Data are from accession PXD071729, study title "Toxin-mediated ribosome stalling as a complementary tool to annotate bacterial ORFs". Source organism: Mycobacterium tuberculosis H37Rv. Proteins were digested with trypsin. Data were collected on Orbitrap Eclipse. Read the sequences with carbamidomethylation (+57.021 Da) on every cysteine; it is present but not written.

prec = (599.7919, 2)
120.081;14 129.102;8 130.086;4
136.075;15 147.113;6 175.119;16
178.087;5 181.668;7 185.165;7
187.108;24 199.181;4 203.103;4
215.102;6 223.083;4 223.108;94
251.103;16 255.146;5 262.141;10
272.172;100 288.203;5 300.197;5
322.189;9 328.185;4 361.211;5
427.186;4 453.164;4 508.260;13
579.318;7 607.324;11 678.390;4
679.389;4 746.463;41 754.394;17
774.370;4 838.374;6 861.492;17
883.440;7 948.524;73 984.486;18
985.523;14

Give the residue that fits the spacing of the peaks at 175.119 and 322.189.
Spacing 147.070 -> phenylalanine (F), residue mass 147.068.

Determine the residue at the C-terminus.
Arginine, R.

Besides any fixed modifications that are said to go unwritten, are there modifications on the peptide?
None to report.

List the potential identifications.
DVTEFVGEFR
ID confidence: 99%

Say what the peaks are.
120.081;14 [F immonium] 129.102;8 [n/a] 130.086;4 [n/a]
136.075;15 [n/a] 147.113;6 [n/a] 175.119;16 [y1]
178.087;5 [n/a] 181.668;7 [n/a] 185.165;7 [n/a]
187.108;24 [a2] 199.181;4 [n/a] 203.103;4 [n/a]
215.102;6 [b2] 223.083;4 [n/a] 223.108;94 [n/a]
251.103;16 [n/a] 255.146;5 [n/a] 262.141;10 [n/a]
272.172;100 [n/a] 288.203;5 [n/a] 300.197;5 [n/a]
322.189;9 [y2] 328.185;4 [n/a] 361.211;5 [n/a]
427.186;4 [b4-18] 453.164;4 [n/a] 508.260;13 [y4]
579.318;7 [n/a] 607.324;11 [y5] 678.390;4 [n/a]
679.389;4 [n/a] 746.463;41 [n/a] 754.394;17 [y6]
774.370;4 [n/a] 838.374;6 [n/a] 861.492;17 [n/a]
883.440;7 [y7] 948.524;73 [n/a] 984.486;18 [y8]
985.523;14 [n/a]
Probably mixed in: SYSDFPTILR, charge 2, m/z 599.81; its peaks: b2 251.103, y2 288.203, b4 453.164, y6 746.463, y7 861.492, y8 948.524